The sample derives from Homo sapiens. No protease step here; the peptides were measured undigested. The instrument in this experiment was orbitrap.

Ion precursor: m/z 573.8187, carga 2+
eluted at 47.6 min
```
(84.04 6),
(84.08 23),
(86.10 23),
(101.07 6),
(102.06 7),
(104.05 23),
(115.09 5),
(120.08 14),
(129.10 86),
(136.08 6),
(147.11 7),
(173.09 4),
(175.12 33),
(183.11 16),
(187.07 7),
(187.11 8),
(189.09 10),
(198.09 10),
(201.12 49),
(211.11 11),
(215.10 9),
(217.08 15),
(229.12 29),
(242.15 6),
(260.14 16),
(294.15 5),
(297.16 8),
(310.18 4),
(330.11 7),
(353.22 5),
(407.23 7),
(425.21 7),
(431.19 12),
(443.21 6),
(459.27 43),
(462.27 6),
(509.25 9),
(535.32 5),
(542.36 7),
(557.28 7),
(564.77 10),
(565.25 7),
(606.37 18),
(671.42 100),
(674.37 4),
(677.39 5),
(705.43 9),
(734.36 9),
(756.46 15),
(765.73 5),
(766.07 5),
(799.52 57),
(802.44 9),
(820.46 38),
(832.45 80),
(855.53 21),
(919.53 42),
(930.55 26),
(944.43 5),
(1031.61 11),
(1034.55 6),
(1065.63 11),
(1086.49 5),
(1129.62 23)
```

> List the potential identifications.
{"DTMKVLGVQR": "99%"}

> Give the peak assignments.
671.42	y6
799.52	y7
459.27	y4
175.12	y1
930.55	y8
84.08	immonium K-NH3
104.05	immonium M
86.10	immonium L/I
217.08	b2
1031.61	y9
189.09	a2
557.28	b5-H2O
330.11	b3-H2O
101.07	immonium Q
84.04	immonium Q-NH3

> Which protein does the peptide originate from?
Exocyst complex component 4 (EXOC4, Q96A65), residues 565 to 574.

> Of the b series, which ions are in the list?
b2.

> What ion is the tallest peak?
Ion y6 is the peak at m/z 671.42: the last 6 residues (VLGVQR), charge 1+.

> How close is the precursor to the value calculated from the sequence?
Taking 573.8186 as the calculated m/z, the error equals +0.1 ppm.